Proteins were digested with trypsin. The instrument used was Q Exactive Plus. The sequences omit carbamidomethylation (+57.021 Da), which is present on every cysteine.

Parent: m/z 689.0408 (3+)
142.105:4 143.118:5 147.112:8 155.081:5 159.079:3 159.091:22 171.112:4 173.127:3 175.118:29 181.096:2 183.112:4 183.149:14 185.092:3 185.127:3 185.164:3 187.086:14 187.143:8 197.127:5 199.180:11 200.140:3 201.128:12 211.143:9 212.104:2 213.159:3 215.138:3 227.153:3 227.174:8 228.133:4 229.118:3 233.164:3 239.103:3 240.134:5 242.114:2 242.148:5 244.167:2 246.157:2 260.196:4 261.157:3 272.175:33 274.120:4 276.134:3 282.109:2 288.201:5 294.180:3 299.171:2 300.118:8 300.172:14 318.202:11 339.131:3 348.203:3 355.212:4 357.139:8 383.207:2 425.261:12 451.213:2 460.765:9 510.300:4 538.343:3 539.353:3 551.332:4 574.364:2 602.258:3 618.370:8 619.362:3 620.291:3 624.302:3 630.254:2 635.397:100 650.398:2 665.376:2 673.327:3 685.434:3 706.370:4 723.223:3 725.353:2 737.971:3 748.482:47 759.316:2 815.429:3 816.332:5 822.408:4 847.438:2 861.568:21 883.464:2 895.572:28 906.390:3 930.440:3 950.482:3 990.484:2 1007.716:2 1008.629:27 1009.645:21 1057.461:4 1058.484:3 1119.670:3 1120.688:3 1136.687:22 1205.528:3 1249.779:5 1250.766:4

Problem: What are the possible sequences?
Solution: LWGPSDCIQFILPLHLR
Assignment confidence: 99%

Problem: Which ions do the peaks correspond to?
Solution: 155.081 = internal GP | 159.091 = immonium W | 175.118 = y_1 | 183.149 = internal LP-CO | 185.092 = internal PS | 199.180 = internal IL-CO | 211.143 = internal LP | 227.174 = internal IL | 233.164 = internal FI-CO | 242.114 = internal GPS | 242.148 = internal IQ | 261.157 = internal FI | 272.175 = a_2 | 274.120 = internal CI | 276.134 = internal QF | 282.109 = internal PSD-H2O | 288.201 = y_2 | 300.118 = internal PSD | 300.172 = b_2 | 318.202 = y_5^2+ | 348.203 = internal PLH | 357.139 = internal GPSD | 425.261 = y_3 | 538.343 = y_4 | 618.370 = y_5-NH3 | 635.397 = y_5 | 748.482 = y_6 | 816.332 = b_7 | 861.568 = y_7 | 883.464 = y_15^2+ | 1008.629 = y_8 | 1057.461 = b_9 | 1119.670 = y_9-NH3 | 1136.687 = y_9 | 1249.779 = y_10

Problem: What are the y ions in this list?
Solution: y1, y2, y3, y4, y5, y6, y7, y8, y9, y10 and y15.